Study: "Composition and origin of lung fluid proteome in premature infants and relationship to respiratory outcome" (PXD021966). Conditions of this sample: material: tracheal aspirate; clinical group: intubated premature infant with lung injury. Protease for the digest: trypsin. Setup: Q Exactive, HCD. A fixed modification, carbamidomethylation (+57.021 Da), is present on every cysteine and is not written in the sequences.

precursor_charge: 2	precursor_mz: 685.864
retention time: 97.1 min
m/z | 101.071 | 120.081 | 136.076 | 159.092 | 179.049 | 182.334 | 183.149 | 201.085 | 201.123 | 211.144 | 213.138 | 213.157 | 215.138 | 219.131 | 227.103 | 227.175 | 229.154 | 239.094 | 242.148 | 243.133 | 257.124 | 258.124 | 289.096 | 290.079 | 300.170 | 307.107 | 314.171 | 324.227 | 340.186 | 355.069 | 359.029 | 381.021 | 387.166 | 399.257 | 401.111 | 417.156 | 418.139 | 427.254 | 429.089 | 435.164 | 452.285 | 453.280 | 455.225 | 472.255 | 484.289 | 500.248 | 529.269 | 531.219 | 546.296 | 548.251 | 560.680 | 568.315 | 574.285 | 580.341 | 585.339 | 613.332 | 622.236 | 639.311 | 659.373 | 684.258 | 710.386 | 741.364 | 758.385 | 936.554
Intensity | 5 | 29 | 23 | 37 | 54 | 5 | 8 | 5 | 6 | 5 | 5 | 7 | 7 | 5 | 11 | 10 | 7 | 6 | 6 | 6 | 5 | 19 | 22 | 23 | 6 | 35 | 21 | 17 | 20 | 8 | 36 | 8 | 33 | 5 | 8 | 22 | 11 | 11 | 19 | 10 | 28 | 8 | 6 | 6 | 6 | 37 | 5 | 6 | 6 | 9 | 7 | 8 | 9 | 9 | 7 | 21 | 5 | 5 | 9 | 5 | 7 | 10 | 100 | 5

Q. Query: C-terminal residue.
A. Cysteine (C).

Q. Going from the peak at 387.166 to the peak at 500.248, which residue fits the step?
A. Gap of 113.082 observed, consistent with residue mass 113.084 for leucine or isoleucine (L/I).

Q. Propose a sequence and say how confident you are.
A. WAELLPLLQQC
Posterior probability: 99%

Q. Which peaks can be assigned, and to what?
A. 179.049 (y1); 307.107 (y2); 435.164 (y3); 548.251 (y4); 758.385 (y6); 258.124 (b2); 387.166 (b3); 500.248 (b4); 613.332 (b5); 710.386 (b6); 936.554 (b8); 289.096 (y2-H2O); 290.079 (y2-NH3); 417.156 (y3-H2O); 418.139 (y3-NH3); 531.219 (y4-NH3); 741.364 (y6-NH3); 472.255 (a4); 585.339 (a5); 183.149 (int(LP-CO)); 201.085 (int(AE)); 211.144 (int(LP)); 215.138 (int(EL-CO)); 227.175 (int(LL)); 242.148 (int(LQ)); 243.133 (int(EL)); 257.124 (int(QQ)); 314.171 (int(AEL)); 324.227 (int(LLP)); 427.254 (int(AELL)); 452.285 (int(PLLQ)); 580.341 (int(PLLQQ)); 101.071 (imm(Q)); 159.092 (imm(W))

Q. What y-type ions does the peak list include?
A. y1, y2, y3, y4 and y6.